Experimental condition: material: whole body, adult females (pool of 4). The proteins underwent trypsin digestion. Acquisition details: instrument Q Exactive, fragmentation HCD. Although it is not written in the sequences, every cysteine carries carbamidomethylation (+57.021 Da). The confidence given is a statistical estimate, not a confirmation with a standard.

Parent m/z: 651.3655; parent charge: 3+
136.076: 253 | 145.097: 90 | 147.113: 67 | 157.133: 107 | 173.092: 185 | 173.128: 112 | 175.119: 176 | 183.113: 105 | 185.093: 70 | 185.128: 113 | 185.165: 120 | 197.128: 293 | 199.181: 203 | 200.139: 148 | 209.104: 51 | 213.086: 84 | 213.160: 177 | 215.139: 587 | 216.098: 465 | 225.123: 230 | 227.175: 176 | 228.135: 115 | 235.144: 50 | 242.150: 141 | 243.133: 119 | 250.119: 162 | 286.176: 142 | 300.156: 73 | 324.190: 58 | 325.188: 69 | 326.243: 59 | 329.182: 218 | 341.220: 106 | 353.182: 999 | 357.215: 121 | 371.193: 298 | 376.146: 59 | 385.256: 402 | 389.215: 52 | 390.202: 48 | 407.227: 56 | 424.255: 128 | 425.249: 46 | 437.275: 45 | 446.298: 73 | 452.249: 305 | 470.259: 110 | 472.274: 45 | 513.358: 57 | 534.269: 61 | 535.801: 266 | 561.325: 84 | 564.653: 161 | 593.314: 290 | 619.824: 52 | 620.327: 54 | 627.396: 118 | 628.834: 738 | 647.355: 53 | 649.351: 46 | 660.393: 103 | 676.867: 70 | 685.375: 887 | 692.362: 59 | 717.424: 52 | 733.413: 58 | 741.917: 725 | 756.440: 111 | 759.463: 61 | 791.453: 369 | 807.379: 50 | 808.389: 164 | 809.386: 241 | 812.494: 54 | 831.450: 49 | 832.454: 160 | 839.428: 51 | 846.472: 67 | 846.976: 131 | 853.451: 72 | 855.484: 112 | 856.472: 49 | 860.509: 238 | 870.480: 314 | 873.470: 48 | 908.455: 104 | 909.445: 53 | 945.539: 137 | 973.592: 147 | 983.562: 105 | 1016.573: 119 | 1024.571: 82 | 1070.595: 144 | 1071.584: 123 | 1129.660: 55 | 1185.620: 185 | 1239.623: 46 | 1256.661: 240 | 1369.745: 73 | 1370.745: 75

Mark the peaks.
- y1+, 175.12
- y3+, 385.26
- y5+, 627.40
- y6+, 756.44
- y7+, 870.48
- y8+, 983.56
- y9+, 1070.60
- y9++, 535.80
- y10+, 1185.62
- y10++, 593.31
- y11+, 1256.66
- y11++, 628.83
- y12+, 1369.75
- y12++, 685.38
- y13++, 741.92
- y14++, 791.45
- y15++, 855.48
- b2+, 243.13
- b3+, 371.19
- b4+, 470.26
- y7-NH3+, 853.45
- y11-NH3+, 1239.62
- y11-H2O++, 619.82
- y12-NH3++, 676.87
- y15-H2O++, 846.47
- y15-NH3++, 846.98
- b2-H2O+, 225.12
- b3-H2O+, 353.18
- b4-H2O+, 452.25
- a2+, 215.14
- internal-LA-CO, 157.13
- internal-LA, 185.13
- internal-VL-CO, 185.17
- internal-LL-CO, 199.18
- internal-QV-CO, 200.14
- internal-VL, 213.16
- internal-LL, 227.18
- internal-QV, 228.14
- internal-LQ, 242.15
- internal-LAD, 300.16
- internal-VLL, 326.24
- internal-LQV, 341.22
- y11-H2O++ 13C, 620.33
- y12+ 13C, 1370.75

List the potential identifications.
ELQVLLADSLNENKPLR (almost certain)

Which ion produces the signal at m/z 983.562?
What appears at m/z 983.562 is y8+, namely the last 8 residues (LNENKPLR), charge 1+.

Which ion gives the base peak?
The ion at m/z 353.182 is b3-H2O+, corresponding to the first 3 residues (ELQ), charge 1+ after loss of water.

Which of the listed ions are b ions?
b2, b3 and b4.

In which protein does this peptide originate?
W2 domain-containing protein (PSYICH_LOCUS12774, A0A9P0DA29), residues 260 to 276.